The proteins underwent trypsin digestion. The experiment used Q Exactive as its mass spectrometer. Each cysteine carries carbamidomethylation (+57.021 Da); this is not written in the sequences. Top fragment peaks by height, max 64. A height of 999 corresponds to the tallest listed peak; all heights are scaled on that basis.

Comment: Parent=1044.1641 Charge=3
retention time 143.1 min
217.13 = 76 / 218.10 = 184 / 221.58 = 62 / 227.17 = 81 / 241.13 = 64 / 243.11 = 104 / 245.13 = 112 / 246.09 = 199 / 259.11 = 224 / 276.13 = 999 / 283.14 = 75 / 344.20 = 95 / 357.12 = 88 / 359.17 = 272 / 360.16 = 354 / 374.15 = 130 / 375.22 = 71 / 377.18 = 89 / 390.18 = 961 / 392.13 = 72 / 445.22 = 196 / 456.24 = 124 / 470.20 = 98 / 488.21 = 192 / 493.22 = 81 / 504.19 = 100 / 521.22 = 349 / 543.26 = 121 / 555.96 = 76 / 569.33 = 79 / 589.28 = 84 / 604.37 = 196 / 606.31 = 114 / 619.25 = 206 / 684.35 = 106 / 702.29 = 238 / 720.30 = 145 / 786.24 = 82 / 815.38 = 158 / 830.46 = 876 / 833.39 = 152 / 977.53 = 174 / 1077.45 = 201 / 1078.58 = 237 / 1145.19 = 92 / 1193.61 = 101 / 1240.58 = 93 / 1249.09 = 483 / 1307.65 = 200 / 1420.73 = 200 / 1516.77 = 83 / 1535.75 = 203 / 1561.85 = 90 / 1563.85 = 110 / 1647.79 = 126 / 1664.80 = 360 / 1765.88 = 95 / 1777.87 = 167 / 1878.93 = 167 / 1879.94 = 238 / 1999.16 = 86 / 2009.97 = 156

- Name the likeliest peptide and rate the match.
  1. FQNMIPFDQMTIEDLNDTFPETKLDK (very high)

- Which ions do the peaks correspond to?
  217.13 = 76 [PF-CO internal] / 218.10 = 184 [NM-CO internal] / 221.58 = 62 [n/a] / 227.17 = 81 [n/a] / 241.13 = 64 [n/a] / 243.11 = 104 [QN internal] / 245.13 = 112 [PF internal] / 246.09 = 199 [NM internal] / 259.11 = 224 [b2-NH3] / 276.13 = 999 [b2] / 283.14 = 75 [n/a] / 344.20 = 95 [n/a] / 357.12 = 88 [n/a] / 359.17 = 272 [NMI internal] / 360.16 = 354 [PFD internal] / 374.15 = 130 [QNM internal] / 375.22 = 71 [y3] / 377.18 = 89 [n/a] / 390.18 = 961 [b3] / 392.13 = 72 [n/a] / 445.22 = 196 [n/a] / 456.24 = 124 [PETK internal] / 470.20 = 98 [n/a] / 488.21 = 192 [PFDQ internal] / 493.22 = 81 [a4] / 504.19 = 100 [b4-NH3] / 521.22 = 349 [b4] / 543.26 = 121 [n/a] / 555.96 = 76 [n/a] / 569.33 = 79 [PETKL internal] / 589.28 = 84 [n/a] / 604.37 = 196 [y5] / 606.31 = 114 [n/a] / 619.25 = 206 [PFDQM internal] / 684.35 = 106 [PETKLD internal] / 702.29 = 238 [n/a] / 720.30 = 145 [PFDQMT internal] / 786.24 = 82 [n/a] / 815.38 = 158 [n/a] / 830.46 = 876 [y7] / 833.39 = 152 [n/a] / 977.53 = 174 [y8] / 1077.45 = 201 [n/a] / 1078.58 = 237 [y9] / 1145.19 = 92 [n/a] / 1193.61 = 101 [y10] / 1240.58 = 93 [y21-NH3^2+] / 1249.09 = 483 [y21^2+] / 1307.65 = 200 [y11] / 1420.73 = 200 [y12] / 1516.77 = 83 [n/a] / 1535.75 = 203 [y13] / 1561.85 = 90 [n/a] / 1563.85 = 110 [n/a] / 1647.79 = 126 [n/a] / 1664.80 = 360 [y14] / 1765.88 = 95 [n/a] / 1777.87 = 167 [y15] / 1878.93 = 167 [y16] / 1879.94 = 238 [y16 iso1] / 1999.16 = 86 [n/a] / 2009.97 = 156 [y17]

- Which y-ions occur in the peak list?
  y3, y5, y7, y8, y9, y10, y11, y12, y13, y14, y15, y16, y17 and y21.